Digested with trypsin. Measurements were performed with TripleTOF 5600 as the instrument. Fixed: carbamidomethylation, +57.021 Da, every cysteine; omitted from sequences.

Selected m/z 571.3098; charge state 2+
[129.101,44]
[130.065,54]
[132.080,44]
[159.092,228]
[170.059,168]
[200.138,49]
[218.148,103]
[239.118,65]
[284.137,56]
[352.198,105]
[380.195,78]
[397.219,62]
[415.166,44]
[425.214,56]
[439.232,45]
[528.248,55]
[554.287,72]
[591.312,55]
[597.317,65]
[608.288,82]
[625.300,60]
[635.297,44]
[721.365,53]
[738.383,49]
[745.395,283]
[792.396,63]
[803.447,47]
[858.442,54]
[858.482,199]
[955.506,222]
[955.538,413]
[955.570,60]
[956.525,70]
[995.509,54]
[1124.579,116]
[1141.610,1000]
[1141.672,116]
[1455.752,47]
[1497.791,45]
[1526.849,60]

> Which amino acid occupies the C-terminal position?
That is lysine (K).

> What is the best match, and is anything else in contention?
1. WPLNNWLAK: 99%

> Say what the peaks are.
y2	218.148
y6	745.395
y7	858.482
y8	955.538
b2	284.137
b3	397.219
b5	625.300
b8	995.509
y1-H2O	129.101
y2-H2O	200.138
b5-NH3	608.288
precursor	1141.610
Imm-W	159.092

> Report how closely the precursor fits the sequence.
The calculated value is m/z 571.3113, and the resulting error is -2.6 ppm.